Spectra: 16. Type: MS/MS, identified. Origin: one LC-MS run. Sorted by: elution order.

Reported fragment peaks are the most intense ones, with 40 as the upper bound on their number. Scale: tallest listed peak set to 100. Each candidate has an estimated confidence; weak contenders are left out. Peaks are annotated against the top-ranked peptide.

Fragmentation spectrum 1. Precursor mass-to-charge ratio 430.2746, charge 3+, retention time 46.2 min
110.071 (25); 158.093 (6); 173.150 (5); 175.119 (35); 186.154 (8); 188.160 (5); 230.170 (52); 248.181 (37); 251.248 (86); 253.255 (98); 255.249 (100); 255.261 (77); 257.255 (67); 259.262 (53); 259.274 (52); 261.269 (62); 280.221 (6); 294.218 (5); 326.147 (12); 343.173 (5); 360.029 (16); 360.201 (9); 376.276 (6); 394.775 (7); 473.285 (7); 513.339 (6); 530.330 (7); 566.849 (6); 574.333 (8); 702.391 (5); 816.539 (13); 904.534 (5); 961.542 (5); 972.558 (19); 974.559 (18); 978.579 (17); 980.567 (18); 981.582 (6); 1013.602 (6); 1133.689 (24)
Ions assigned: y1-NH3 158.093; y1 175.119; tag ion 230.170; b1++ 294.218; y3-NH3 343.173; y3 360.201; y4 473.285; y5 574.333; y6 702.391; b3 816.539
Putative peptide: [+229.1629]-K[+229.1629]QTIGQR (high)
Mods: a TMT 6/10/11-plex tag on the N-terminus and a TMT 6/10/11-plex tag on K1; Backbone bonds with an ion: 5 of 6; Measured neutral mass: 1287.802 Da; Residues the ladder does not order: G5-Q6

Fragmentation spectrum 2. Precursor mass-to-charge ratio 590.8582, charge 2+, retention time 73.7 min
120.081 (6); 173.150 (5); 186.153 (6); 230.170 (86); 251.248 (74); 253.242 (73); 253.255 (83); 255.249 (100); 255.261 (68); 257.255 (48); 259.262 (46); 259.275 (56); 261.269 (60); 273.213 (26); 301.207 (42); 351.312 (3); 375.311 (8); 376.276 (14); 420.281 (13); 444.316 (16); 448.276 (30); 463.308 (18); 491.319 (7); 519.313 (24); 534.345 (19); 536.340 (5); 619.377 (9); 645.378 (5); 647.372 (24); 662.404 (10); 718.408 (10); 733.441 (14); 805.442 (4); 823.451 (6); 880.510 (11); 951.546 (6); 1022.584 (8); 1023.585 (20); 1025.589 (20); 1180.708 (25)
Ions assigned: F immonium 120.081; tag ion 230.170; a1 273.213; b1 301.207; y1 376.276; a2 420.281; b2 448.276; y2 463.308; a3 491.319; b3 519.313; y3 534.345; a4 619.377; y4-NH3 645.378; b4 647.372; y4 662.404; b5 718.408; y5 733.441; b6 805.442; y6 880.510; precursor 1180.708
Putative peptide: [+229.1629]-AFAQASK[+229.1629] (very high)
Mods: a TMT 6/10/11-plex tag on the N-terminus and a TMT 6/10/11-plex tag on K7; Backbone bonds with an ion: 6 of 6; Measured neutral mass: 1179.702 Da; Residues the ladder does not order: none

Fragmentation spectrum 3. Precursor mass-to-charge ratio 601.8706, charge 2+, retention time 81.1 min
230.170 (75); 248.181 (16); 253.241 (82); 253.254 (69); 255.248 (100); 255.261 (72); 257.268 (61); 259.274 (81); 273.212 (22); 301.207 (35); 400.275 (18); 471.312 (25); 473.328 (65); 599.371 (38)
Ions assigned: tag ion 230.170; a1 273.212; b1 301.207; b2 400.275; b3 471.312; y2 473.328; b5 599.371
Putative peptide: [+229.1629]-AVAAGMPK[+229.1629] (very high)
Mods: a TMT 6/10/11-plex tag on the N-terminus and a TMT 6/10/11-plex tag on K8; Backbone bonds with an ion: 5 of 7; Measured neutral mass: 1201.727 Da; Residues the ladder does not order: A4-G5, P7-K8

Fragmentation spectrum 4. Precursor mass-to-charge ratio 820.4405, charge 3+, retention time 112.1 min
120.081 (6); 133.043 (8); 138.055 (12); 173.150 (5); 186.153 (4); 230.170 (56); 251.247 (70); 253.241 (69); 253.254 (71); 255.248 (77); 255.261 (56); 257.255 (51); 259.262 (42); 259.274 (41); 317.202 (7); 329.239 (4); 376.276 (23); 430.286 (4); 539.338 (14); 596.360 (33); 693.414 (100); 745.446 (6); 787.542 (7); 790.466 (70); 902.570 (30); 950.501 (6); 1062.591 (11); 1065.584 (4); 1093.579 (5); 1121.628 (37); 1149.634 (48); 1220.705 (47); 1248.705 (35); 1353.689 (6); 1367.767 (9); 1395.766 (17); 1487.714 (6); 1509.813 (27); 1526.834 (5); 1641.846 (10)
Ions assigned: F immonium 120.081; C(cam) immonium 133.043; tag ion 230.170; b1 317.202; y1 376.276; b2 430.286; y2 539.338; y3 596.360; y4 693.414; b3 787.542; y5 790.466; b4 902.570; y6 950.501; b6 1149.634; a7 1220.705; b7 1248.705; a8 1367.767; b8 1395.766; b9 1509.813
Putative peptide: [+229.1629]-SLK[+229.1629]DC[+57.0215]SVFNC[+57.0215]PPGYK[+229.1629] (very high)
Mods: a TMT 6/10/11-plex tag on the N-terminus, a TMT 6/10/11-plex tag on K3, carbamidomethylation on C5, carbamidomethylation on C10 and a TMT 6/10/11-plex tag on K15; Backbone bonds with an ion: 13 of 14; Measured neutral mass: 2458.300 Da; Residues the ladder does not order: C5-S6

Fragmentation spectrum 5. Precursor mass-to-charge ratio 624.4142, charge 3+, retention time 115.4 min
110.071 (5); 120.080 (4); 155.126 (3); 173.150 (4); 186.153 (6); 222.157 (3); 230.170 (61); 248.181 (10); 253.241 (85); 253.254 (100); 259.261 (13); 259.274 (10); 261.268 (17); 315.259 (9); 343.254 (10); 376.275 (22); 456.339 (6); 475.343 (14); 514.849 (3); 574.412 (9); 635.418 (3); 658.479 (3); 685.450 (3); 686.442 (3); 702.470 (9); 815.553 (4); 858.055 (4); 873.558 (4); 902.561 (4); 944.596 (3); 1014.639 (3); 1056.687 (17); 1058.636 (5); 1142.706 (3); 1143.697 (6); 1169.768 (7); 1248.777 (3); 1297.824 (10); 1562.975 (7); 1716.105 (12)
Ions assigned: tag ion 230.170; a1 315.259; b1 343.254; y1 376.275; b2 456.339; y2 475.343; y3 574.412; y4-NH3 685.450; y4 702.470; y5 815.553; y6 944.596; b5 1056.687; y7 1058.636; b6 1169.768; b7 1297.824
Putative peptide: [+229.1629]-ILK[+229.1629]NELQVVK[+229.1629] (very high)
Mods: a TMT 6/10/11-plex tag on the N-terminus, a TMT 6/10/11-plex tag on K3 and a TMT 6/10/11-plex tag on K10; Backbone bonds with an ion: 9 of 9; Measured neutral mass: 1870.221 Da; Residues the ladder does not order: none

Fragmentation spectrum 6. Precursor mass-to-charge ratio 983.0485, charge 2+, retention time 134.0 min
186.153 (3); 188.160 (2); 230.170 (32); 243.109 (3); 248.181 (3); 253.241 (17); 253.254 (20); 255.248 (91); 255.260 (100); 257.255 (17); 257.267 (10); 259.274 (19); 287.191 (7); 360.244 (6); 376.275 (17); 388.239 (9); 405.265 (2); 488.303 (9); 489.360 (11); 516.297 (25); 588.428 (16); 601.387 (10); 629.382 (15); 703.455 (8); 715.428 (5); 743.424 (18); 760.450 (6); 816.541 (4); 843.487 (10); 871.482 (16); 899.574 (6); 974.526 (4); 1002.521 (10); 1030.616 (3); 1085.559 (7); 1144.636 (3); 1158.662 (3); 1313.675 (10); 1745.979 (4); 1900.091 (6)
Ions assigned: tag ion 230.170; b1 287.191; a2 360.244; y1 376.275; b2 388.239; a3 488.303; y2 489.360; b3 516.297; y3 588.428; a4 601.387; b4 629.382; y4 703.455; a5 715.428; b5 743.424; y5 816.541; a6 843.487; b6 871.482; y6-CH4SO 899.574; precursor-NH3++ 974.526; b7 1002.521; y7-CH4SO 1030.616; b8-CH4SO 1085.559; b10-CH4SO 1313.675
Putative peptide: [+229.1629]-GTQLNQMM[+15.9949]IDVLK[+229.1629] (high)
Mods: a TMT 6/10/11-plex tag on the N-terminus, oxidation on M8 and a TMT 6/10/11-plex tag on K13; Backbone bonds with an ion: 12 of 12; Measured neutral mass: 1964.082 Da; Residues the ladder does not order: none

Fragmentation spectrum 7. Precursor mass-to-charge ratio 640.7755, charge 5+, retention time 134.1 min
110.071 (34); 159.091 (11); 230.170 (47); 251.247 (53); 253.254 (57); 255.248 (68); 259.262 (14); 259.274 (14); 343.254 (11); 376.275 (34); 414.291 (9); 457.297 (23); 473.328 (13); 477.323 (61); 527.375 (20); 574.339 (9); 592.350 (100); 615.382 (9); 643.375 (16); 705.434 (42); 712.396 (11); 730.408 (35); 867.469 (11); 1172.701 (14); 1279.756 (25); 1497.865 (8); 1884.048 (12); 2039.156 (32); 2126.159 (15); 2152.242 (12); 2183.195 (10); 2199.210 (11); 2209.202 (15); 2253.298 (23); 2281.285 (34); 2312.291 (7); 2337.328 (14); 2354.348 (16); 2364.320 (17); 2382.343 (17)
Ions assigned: H immonium 110.071; W immonium 159.091; tag ion 230.170; b1 343.254; y1 376.275; b2 457.297; y2 477.323; y3-H2O 574.339; y3 592.350; a3 615.382; b3 643.375; y4 705.434; b4-H2O 712.396; b4 730.408; b5 867.469; b11 2039.156; b12 2152.242; a13 2253.298; b13 2281.285; a14 2354.348; b14-H2O 2364.320; b14 2382.343
Putative peptide: [+229.1629]-INWSHLNK[+229.1629]DK[+229.1629]DLETIIDTK[+229.1629] (very high)
Mods: a TMT 6/10/11-plex tag on the N-terminus, a TMT 6/10/11-plex tag on K8, a TMT 6/10/11-plex tag on K10 and a TMT 6/10/11-plex tag on K19; Backbone bonds with an ion: 13 of 18; Measured neutral mass: 3198.841 Da; Residues the ladder does not order: L6-D11

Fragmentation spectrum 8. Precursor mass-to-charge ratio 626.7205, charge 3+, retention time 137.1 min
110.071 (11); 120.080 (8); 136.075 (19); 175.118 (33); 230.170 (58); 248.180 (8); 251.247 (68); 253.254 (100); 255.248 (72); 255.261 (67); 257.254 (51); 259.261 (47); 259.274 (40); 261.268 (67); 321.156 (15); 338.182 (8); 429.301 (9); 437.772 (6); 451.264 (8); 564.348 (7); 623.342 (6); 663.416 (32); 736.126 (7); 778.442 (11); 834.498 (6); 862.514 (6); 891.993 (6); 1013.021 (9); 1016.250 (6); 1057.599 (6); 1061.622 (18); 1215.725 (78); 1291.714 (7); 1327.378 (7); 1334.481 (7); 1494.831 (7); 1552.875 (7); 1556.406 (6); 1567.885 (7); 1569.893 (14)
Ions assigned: Y immonium 136.075; y1 175.118; tag ion 230.170; y2-NH3 321.156; y2 338.182; b4++ 437.772; y3 451.264; y4 564.348; y5 663.416; y6 778.442; y9 1061.622; b7 1215.725; y11 1291.714
Putative peptide: [+229.1629]-K[+229.1629]TEGLIDVIIYR (very high)
Mods: a TMT 6/10/11-plex tag on the N-terminus and a TMT 6/10/11-plex tag on K1; Backbone bonds with an ion: 9 of 11; Measured neutral mass: 1877.140 Da; Residues the ladder does not order: T2-E3

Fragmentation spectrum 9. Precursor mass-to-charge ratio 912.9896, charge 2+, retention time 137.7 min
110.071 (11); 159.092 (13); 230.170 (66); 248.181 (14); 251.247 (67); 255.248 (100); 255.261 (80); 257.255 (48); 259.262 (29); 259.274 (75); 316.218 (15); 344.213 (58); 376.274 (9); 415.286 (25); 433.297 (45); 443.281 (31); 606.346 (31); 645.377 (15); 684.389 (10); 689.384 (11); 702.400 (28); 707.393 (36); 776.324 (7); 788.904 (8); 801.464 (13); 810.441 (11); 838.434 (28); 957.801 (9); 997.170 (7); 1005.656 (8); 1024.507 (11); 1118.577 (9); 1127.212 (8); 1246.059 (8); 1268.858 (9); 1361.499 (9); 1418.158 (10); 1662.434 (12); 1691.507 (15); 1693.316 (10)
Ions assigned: W immonium 159.092; tag ion 230.170; a1 316.218; b1 344.213; y1 376.274; a2 415.286; y2 433.297; b2 443.281; b3 606.346; y4 645.377; y5-H2O 684.389; b4-H2O 689.384; y5 702.400; b4 707.393; y6 801.464; a5 810.441; b5 838.434; b6 1024.507; y8 1118.577
Putative peptide: [+229.1629]-NVYTMWVGPDGK[+229.1629] (very high)
Mods: a TMT 6/10/11-plex tag on the N-terminus and a TMT 6/10/11-plex tag on K12; Backbone bonds with an ion: 10 of 11; Measured neutral mass: 1823.965 Da; Residues the ladder does not order: P9-D10

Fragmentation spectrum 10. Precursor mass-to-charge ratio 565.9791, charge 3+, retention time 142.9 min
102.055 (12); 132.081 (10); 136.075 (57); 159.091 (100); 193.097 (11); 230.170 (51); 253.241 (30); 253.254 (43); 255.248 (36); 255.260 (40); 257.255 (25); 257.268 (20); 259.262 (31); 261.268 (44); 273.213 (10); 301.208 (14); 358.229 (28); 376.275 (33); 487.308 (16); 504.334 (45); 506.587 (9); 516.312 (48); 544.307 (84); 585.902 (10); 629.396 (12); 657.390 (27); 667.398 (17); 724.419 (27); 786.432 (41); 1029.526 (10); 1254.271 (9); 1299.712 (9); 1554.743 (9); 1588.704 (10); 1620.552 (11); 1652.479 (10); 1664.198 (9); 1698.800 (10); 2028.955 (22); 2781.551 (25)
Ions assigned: E immonium 102.055; Y immonium 136.075; W immonium 159.091; tag ion 230.170; a1 273.213; b1 301.208; b2 358.229; y1 376.275; y2-NH3 487.308; y2 504.334; a3 516.312; b3 544.307; a4 629.396; b4 657.390; y3 667.398; y4 724.419; b5 786.432; b7 1029.526
Putative peptide: [+229.1629]-AGWIEWGYQK[+229.1629] (very high)
Mods: a TMT 6/10/11-plex tag on the N-terminus and a TMT 6/10/11-plex tag on K10; Backbone bonds with an ion: 9 of 9; Measured neutral mass: 1694.915 Da; Residues the ladder does not order: none

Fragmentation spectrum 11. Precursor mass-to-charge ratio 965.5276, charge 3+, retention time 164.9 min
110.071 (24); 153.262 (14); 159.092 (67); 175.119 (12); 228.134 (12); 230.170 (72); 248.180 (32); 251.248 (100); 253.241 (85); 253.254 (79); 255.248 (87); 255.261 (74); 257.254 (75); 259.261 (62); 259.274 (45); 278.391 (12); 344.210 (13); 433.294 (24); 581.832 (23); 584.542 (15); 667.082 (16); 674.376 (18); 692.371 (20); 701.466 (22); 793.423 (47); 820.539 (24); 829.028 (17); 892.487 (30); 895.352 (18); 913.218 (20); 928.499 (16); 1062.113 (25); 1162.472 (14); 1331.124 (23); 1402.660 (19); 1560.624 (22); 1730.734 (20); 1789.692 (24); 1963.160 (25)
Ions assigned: W immonium 159.092; tag ion 230.170; y2 433.294; b7++ 674.376; y5 692.371; b2 701.466; y6 793.423; a3 820.539; y7 892.487; b11-H2O++ 928.499
Putative peptide: [+229.1629]-K[+229.1629]NFPESWIWLNEVTGSDGK[+229.1629] (high)
Mods: a TMT 6/10/11-plex tag on the N-terminus, a TMT 6/10/11-plex tag on K1 and a TMT 6/10/11-plex tag on K19; Backbone bonds with an ion: 6 of 18; Measured neutral mass: 2893.561 Da; Residues the ladder does not order: K1-N2, F3-W7, I8-E12, G15-D17, G18-K19

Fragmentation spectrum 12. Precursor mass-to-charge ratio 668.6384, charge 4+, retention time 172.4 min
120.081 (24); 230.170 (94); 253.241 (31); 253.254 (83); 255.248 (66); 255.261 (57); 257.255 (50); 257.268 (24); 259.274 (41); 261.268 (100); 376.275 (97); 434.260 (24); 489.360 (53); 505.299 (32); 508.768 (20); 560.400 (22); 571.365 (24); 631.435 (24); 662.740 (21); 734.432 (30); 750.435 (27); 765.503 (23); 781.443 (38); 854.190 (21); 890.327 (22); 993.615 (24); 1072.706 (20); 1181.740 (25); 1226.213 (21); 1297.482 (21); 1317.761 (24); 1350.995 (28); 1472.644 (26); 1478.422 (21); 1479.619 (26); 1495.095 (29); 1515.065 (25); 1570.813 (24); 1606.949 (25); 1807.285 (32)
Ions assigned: F immonium 120.081; tag ion 230.170; y1 376.275; b2 434.260; y2 489.360; b3 505.299; y3 560.400; y4 631.435; b9++ 750.435; b5 781.443
Putative peptide: [+229.1629]-GFAYIVFK[+229.1629]DPSEVEAALK[+229.1629] (high)
Mods: a TMT 6/10/11-plex tag on the N-terminus, a TMT 6/10/11-plex tag on K8 and a TMT 6/10/11-plex tag on K18; Backbone bonds with an ion: 8 of 17; Measured neutral mass: 2670.524 Da; Residues the ladder does not order: G1-F2, Y4-I5, V6-D9, P10-E14

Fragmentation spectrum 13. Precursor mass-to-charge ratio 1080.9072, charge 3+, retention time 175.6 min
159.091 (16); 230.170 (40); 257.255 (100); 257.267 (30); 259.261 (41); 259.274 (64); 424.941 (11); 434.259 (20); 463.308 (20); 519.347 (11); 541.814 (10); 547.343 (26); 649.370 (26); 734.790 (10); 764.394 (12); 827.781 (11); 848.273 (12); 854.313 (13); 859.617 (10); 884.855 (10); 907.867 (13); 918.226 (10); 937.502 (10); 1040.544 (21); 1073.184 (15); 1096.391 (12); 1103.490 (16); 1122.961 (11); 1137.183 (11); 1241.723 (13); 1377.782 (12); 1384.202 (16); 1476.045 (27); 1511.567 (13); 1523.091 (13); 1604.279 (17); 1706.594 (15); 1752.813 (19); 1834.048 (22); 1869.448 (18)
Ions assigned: W immonium 159.091; tag ion 230.170; b2 434.259; y2 463.308; a3 519.347; b3 547.343; y4 649.370; y5 764.394; y7 1040.544
Putative peptide: [+229.1629]-FGIPVRPFINSNDNTWIYLDGESK[+229.1629] (high)
Mods: a TMT 6/10/11-plex tag on the N-terminus and a TMT 6/10/11-plex tag on K24; Backbone bonds with an ion: 6 of 23; Measured neutral mass: 3239.700 Da; Residues the ladder does not order: F1-G2, P4-I17, Y18-L19, G21-E22, S23-K24

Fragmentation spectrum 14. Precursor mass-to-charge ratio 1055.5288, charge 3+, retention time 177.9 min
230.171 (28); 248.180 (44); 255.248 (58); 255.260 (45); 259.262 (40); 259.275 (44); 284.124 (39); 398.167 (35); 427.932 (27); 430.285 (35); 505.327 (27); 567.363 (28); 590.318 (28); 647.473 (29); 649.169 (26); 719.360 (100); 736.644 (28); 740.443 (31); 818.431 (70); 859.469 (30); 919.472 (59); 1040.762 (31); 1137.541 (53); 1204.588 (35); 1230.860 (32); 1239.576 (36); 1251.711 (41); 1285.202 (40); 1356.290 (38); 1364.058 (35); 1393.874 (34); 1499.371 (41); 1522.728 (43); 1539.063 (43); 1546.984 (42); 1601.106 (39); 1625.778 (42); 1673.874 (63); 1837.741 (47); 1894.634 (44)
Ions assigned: tag ion 230.171; int PGE 284.124; int PGEN 398.167; b2 430.285; b3 590.318; b4 719.360; y7 740.443; b5 818.431; b6 919.472; b8 1137.541; y12 1251.711
Putative peptide: [+229.1629]-SIC[+57.0215]EVTMSTPGENMFLNVNAPLQLGGR (high)
Mods: a TMT 6/10/11-plex tag on the N-terminus and carbamidomethylation on C3; Backbone bonds with an ion: 8 of 26; Measured neutral mass: 3163.565 Da; Residues the ladder does not order: S1-I2, M7-S8, T9-F15, L16-A20, P21-R27

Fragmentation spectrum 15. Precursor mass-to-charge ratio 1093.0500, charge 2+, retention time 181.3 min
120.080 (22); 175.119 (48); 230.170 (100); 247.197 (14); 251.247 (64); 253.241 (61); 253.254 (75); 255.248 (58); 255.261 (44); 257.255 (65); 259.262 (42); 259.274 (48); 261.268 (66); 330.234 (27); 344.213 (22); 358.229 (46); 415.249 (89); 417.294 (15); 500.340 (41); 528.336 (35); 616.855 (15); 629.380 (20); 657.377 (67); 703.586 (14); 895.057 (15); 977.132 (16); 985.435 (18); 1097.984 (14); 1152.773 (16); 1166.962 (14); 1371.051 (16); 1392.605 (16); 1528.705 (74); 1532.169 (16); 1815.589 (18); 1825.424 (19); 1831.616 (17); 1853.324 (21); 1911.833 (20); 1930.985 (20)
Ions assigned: F immonium 120.080; y1 175.119; tag ion 230.170; a1 330.234; b1 358.229; b2 415.249; a3 500.340; b3 528.336; a4 629.380; b4 657.377; y8 985.435; y13 1528.705
Putative peptide: [+229.1629]-QGLEPPTFTGFFGTWDR (high)
Mods: a TMT 6/10/11-plex tag on the N-terminus; Backbone bonds with an ion: 6 of 16; Measured neutral mass: 2184.085 Da; Residues the ladder does not order: P5-T9, G10-D16

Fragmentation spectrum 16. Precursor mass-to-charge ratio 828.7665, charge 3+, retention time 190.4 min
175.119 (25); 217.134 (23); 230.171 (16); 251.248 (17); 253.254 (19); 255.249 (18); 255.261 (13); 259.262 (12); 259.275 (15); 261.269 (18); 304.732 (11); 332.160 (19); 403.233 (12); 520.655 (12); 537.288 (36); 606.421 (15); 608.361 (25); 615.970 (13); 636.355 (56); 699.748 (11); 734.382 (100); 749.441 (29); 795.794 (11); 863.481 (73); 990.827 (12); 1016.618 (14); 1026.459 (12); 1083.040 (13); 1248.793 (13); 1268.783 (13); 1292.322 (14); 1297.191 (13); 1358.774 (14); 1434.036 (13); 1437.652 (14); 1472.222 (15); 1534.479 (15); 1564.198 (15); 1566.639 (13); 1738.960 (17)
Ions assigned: y1 175.119; tag ion 230.171; int PYA 332.160; y3 403.233; b3 537.288; a4 608.361; b4 636.355; y6 734.382; b5 749.441; b6 863.481
Putative peptide: [+229.1629]-GYSVINPFLMANVDPYAIDR (high)
Mods: a TMT 6/10/11-plex tag on the N-terminus; Backbone bonds with an ion: 7 of 19; Measured neutral mass: 2483.278 Da; Residues the ladder does not order: G1-S3, P7-D14, P15-A17, I18-D19

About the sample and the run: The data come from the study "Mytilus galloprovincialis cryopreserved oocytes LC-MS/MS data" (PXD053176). Biological source: Mytilus galloprovincialis. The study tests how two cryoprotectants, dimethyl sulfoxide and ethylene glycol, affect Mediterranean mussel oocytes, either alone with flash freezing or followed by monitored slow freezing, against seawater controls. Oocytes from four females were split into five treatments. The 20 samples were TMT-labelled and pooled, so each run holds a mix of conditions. Sample conditions: material: oocytes; multiplexed conditions: seawater control, DMSO 1.5 M, ethylene glycol 1.5 M, each cryoprotectant with flash freezing or monitored slow freezing; fraction: 7. Digestion enzyme: trypsin. Instrument: LTQ Orbitrap Elite.